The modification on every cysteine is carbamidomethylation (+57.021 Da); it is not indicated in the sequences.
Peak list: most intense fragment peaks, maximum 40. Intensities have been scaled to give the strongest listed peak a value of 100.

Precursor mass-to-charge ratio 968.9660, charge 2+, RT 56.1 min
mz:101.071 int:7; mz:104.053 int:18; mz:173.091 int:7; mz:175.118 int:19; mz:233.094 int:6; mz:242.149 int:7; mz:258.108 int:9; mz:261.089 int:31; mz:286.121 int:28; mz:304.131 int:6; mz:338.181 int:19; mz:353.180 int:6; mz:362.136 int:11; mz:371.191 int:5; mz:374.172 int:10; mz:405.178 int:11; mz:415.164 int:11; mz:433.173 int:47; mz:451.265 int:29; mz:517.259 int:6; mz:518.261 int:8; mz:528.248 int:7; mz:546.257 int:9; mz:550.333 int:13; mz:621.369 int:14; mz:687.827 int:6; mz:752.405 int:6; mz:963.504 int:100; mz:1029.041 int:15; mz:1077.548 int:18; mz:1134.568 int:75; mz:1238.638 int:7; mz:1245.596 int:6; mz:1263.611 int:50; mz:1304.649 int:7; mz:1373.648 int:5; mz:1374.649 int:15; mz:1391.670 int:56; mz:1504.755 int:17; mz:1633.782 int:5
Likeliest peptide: ATMEIQEGNPNMAVLYR (confident, 99%)
Elemental formula: C82H133N23O27S2 | Monoisotopic mass: 1935.9183 Da | Bonds covered: 14 of 16 | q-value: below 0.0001 | Order not shown by the fragments: A1-T2, P10-N11
Fragment annotation:
mz:101.071 int:7 = immonium Q; mz:104.053 int:18 = immonium M; mz:173.091 int:7 = b2; mz:175.118 int:19 = y1; mz:233.094 int:6 = TM internal; mz:242.149 int:7 = IQ internal; mz:258.108 int:9 = QE internal; mz:261.089 int:31 = ME internal; mz:286.121 int:28 = b3-H2O; mz:304.131 int:6 = b3; mz:338.181 int:19 = y2; mz:353.180 int:6 = EIQ-H2O internal; mz:362.136 int:11 = TME internal; mz:371.191 int:5 = EIQ internal; mz:374.172 int:10 = MEI internal; mz:405.178 int:11 = a4; mz:415.164 int:11 = b4-H2O; mz:433.173 int:47 = b4; mz:451.265 int:29 = y3; mz:517.259 int:6 = unassigned; mz:518.261 int:8 = a5; mz:528.248 int:7 = b5-H2O; mz:546.257 int:9 = b5; mz:550.333 int:13 = y4; mz:621.369 int:14 = y5; mz:687.827 int:6 = y12-NH3 2+; mz:752.405 int:6 = y6; mz:963.504 int:100 = y8; mz:1029.041 int:15 = unassigned; mz:1077.548 int:18 = y9; mz:1134.568 int:75 = y10; mz:1238.638 int:7 = unassigned; mz:1245.596 int:6 = y11-H2O; mz:1263.611 int:50 = y11; mz:1304.649 int:7 = unassigned; mz:1373.648 int:5 = y12-H2O; mz:1374.649 int:15 = y12-NH3; mz:1391.670 int:56 = y12; mz:1504.755 int:17 = y13; mz:1633.782 int:5 = y14

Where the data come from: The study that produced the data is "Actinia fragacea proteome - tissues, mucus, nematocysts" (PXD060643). Material from Actinia fragacea was analysed. Sample conditions: material: nematocysts; extract: SDT buffer protein extract, trypsin digest. Enzymatic digestion was performed using trypsin. MS instrument: Q Exactive HF.